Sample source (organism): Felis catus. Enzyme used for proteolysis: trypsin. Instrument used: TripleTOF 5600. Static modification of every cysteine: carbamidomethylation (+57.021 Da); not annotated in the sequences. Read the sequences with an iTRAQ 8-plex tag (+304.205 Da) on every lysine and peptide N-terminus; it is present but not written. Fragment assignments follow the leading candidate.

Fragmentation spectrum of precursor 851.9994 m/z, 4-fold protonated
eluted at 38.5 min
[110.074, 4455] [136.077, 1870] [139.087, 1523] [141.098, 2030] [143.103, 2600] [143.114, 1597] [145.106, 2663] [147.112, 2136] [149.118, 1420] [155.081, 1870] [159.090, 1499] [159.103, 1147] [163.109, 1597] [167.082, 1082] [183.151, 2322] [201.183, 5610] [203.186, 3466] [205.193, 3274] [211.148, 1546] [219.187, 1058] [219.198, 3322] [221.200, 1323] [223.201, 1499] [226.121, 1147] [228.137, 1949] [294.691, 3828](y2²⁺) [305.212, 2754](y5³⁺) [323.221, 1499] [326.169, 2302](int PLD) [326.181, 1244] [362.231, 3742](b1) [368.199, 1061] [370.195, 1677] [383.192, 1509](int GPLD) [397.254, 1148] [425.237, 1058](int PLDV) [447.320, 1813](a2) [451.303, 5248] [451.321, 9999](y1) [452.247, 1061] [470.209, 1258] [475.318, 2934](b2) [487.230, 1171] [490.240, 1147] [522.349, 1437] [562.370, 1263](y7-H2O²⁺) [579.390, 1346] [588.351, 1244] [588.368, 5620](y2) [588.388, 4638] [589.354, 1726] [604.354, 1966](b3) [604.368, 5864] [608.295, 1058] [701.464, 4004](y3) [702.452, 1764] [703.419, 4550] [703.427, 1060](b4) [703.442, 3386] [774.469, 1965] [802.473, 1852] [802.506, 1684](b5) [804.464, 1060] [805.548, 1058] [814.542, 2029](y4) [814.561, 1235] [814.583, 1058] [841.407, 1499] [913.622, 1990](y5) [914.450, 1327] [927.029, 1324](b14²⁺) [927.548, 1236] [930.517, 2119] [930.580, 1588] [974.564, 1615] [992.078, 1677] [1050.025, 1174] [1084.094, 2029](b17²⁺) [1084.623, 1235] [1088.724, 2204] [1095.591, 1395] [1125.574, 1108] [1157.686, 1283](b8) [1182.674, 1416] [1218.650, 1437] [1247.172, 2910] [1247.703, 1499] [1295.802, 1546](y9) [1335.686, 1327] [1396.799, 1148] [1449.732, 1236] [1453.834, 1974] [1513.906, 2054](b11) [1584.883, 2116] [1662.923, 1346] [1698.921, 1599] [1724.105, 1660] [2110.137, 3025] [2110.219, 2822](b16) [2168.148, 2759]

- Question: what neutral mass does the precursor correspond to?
  It comes to 3403.968 Da, via (m/z − 1.00728) × 4.

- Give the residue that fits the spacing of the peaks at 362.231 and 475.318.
  Between the peaks lies a gap of 113.087, matching leucine or isoleucine (L/I), for which the residue mass is 113.084.

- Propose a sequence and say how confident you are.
  GIEVVQLNLSRPIEEQGPLDVIIHK
P(correct): 99%

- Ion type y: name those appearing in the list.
  y1, y2, y3, y4, y5 and y9.

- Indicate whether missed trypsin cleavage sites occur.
  Count: 0.

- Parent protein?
  Inositol-tetrakisphosphate 1-kinase (ITPK1, A0ABI7XR79), residues 88 to 112.

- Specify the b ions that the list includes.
  b1, b2, b3, b4, b5, b8, b11, b14, b16 and b17.